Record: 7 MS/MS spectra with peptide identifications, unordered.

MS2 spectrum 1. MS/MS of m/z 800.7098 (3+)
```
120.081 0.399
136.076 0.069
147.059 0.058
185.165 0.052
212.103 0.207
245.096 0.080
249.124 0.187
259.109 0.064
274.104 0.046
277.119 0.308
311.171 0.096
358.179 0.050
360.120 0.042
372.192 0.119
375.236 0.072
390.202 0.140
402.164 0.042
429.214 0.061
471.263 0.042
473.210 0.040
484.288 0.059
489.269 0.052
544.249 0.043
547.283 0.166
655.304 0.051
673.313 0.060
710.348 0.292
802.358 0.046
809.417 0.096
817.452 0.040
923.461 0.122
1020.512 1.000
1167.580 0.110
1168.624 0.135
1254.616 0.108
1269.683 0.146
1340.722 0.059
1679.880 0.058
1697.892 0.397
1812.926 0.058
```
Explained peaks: 120.081 immonium F, 136.076 immonium Y, 212.103 PN internal, 274.104 b3, 311.171 PNV internal, 375.236 y3, 402.164 b4, 547.283 y5, 655.304 b7-H2O, 673.313 b7, 710.348 y6, 802.358 b8, 809.417 y7, 923.461 y8, 1020.512 y9, 1167.580 y10, 1254.616 y11
Candidate sequences:
  SGEQTGIEGC[+71.0371]LSFPNVYGDVTR (highly likely, 90%)
Neutral mass: 2399.108 Da

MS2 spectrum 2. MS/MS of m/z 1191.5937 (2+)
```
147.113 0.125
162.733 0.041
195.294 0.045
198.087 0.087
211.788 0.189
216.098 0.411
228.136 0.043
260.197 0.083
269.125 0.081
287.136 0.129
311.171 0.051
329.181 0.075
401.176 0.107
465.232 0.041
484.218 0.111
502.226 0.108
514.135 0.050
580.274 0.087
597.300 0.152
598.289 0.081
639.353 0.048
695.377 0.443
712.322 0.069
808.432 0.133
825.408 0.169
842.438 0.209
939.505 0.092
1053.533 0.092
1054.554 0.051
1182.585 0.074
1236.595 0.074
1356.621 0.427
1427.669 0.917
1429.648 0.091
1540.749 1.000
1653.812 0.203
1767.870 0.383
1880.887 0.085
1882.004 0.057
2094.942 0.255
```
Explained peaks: 147.113 y1, 198.087 b2-H2O, 216.098 b2, 228.136 LN internal, 260.197 y2, 269.125 b3-H2O, 287.136 b3, 311.171 NTL-H2O internal, 329.181 NTL internal, 401.176 b4, 484.218 b5-H2O, 502.226 b5, 597.300 b6-H2O, 598.289 b6-NH3, 695.377 y7, 712.322 b7-NH3, 825.408 b8-NH3, 842.438 b8, 939.505 y9, 1053.533 y10, 1182.585 y11, 1356.621 y12, 1427.669 y13, 1540.749 y14, 1653.812 y15, 1767.870 y16
Candidate sequences:
  NTANTLNIIAC[+71.0371]ENMIGGSSFLK (highly likely, 90%)
Neutral mass: 2381.173 Da

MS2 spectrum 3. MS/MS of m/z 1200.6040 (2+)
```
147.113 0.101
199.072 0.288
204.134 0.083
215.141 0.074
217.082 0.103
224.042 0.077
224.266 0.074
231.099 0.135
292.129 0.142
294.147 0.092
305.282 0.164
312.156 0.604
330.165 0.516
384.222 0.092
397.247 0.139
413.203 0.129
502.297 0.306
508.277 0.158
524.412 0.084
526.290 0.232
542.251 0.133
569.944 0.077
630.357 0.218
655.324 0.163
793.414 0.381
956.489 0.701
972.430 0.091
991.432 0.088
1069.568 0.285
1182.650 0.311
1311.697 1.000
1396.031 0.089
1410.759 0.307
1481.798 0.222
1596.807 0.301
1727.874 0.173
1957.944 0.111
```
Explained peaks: 147.113 y1, 199.072 b2-H2O, 217.082 b2, 231.099 TE internal, 292.129 YQ internal, 312.156 b3-H2O, 330.165 b3, 502.297 y4, 526.290 b5-H2O, 630.357 y5, 655.324 b6-H2O, 793.414 y6, 956.489 y7, 972.430 b9-H2O, 1069.568 y8, 1182.650 y9, 1311.697 y10, 1410.759 y11, 1481.798 y12, 1596.807 y13, 1727.874 y14, 1957.944 y16
Candidate sequences:
  ESLITEMDAVELLYYQNQLK (almost certain, 99%)
Modifications: none; Neutral mass: 2399.193 Da

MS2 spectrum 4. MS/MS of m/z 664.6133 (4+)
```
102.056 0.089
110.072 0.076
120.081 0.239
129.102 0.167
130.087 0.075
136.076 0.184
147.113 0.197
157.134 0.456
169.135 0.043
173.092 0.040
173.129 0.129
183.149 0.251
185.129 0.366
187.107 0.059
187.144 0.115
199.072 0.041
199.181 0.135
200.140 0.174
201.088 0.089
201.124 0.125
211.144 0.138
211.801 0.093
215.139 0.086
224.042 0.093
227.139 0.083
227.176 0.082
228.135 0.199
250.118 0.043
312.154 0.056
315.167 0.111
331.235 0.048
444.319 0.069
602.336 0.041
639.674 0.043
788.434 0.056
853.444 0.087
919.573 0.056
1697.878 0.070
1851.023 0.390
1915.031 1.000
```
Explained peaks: 102.056 immonium E, 110.072 immonium H, 129.102 y1-H2O, 130.087 y1-NH3, 147.113 y1, 157.134 a2, 173.092 AE-CO internal, 183.149 LP-CO internal, 185.129 b2, 199.181 IL-CO internal, 200.140 y2-H2O, 201.088 AE internal, 201.124 y2-NH3, 211.144 LP internal, 227.176 IL internal, 228.135 LN internal, 315.167 SLN internal, 331.235 y3, 444.319 y4, 602.336 y10++, 788.434 y13++, 919.573 y8, 1851.023 y16-CH4SO, 1915.031 y16
Candidate sequences:
  LAESLNLPLEQIMHM[+15.9949]PQHILLAK (highly likely, 85%)
  something else (less likely, 15%)
Modifications: oxidation on M15; Neutral mass: 2654.424 Da

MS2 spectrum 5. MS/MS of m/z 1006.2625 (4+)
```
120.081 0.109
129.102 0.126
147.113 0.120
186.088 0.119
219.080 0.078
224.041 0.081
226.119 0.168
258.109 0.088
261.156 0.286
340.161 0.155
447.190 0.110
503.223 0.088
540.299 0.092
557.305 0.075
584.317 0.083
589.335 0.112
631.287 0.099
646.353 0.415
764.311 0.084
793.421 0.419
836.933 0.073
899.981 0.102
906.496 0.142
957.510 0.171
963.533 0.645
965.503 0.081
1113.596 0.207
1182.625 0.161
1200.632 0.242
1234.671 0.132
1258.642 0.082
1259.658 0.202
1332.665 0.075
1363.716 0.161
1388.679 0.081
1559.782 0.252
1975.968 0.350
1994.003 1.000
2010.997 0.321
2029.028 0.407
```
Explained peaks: 120.081 immonium F, 129.102 y1-H2O, 147.113 y1, 186.088 b2, 219.080 SM internal, 226.119 PQ internal, 258.109 EQ internal, 261.156 y2, 340.161 PQN internal, 447.190 SMLD internal, 503.223 PQNY internal, 557.305 b10++, 584.317 b5, 589.335 y5, 646.353 y6, 793.421 y7, 836.933 b15++, 906.496 y8, 957.510 b8, 963.533 y9, 965.503 b17++, 1113.596 b10, 1182.625 b11-H2O, 1200.632 b11, 1234.671 y12, 1363.716 y13, 1559.782 b14, 1975.968 y18-H2O, 1994.003 y18, 2010.997 b18-H2O, 2029.028 b18
Candidate sequences:
  GQIERPYIGVSMLDLEQVPQNYQEGTLGLFGSQLNK (almost certain, 99%)
Modifications: none; Neutral mass: 4021.021 Da

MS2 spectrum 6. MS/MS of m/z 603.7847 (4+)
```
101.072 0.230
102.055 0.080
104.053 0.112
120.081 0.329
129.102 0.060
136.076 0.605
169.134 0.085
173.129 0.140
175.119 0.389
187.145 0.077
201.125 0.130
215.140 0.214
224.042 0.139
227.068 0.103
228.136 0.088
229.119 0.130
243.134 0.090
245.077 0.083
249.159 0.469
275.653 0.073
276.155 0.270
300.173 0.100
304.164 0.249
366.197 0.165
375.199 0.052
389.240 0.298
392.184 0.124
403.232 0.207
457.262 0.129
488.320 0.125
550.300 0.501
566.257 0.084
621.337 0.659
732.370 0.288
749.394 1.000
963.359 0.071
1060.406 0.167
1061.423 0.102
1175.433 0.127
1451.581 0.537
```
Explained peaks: 101.072 immonium Q, 102.055 immonium E, 104.053 immonium M, 120.081 immonium F, 136.076 immonium Y, 175.119 y1, 201.125 DL-CO internal, 227.068 ED-H2O internal, 228.136 VQ internal, 229.119 DL internal, 245.077 ED internal, 249.159 a2, 275.653 y4++, 304.164 y2, 366.197 y6-H2O++, 375.199 y6++, 392.184 b3, 403.232 y3, 550.300 y4, 621.337 y5, 732.370 y6-NH3, 749.394 y6, 1451.581 b12
Candidate sequences:
  IYDPHTYEGMEDLVQAFVER (highly likely, 90%)
Modifications: none; Neutral mass: 2411.110 Da

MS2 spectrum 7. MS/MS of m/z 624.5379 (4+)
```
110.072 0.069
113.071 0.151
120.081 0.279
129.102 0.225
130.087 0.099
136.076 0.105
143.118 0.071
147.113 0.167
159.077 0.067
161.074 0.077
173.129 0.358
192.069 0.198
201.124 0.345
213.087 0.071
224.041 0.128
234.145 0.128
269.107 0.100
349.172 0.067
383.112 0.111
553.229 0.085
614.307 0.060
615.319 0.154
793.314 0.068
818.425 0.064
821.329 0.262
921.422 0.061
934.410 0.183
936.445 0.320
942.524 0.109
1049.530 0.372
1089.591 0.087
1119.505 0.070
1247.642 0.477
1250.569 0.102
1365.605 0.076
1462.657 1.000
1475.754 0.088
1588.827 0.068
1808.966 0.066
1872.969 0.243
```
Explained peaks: 110.072 immonium H, 129.102 y1-H2O, 130.087 y1-NH3, 136.076 immonium Y, 147.113 y1, 269.107 b2, 349.172 y3, 553.229 PYYE internal, 821.329 b6, 921.422 y8, 934.410 b7, 1250.569 y11, 1365.605 y12, 1462.657 y13
Candidate sequences:
  MHPYYEIVPDESIKEEGESDK (almost certain, 99%)
Modifications: none; Neutral mass: 2494.122 Da

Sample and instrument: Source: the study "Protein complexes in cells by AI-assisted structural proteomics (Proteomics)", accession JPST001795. Organism(s): Bacillus subtilis subsp. subtilis str. 168. Proteolysis: trypsin. Spectra from Q Exactive.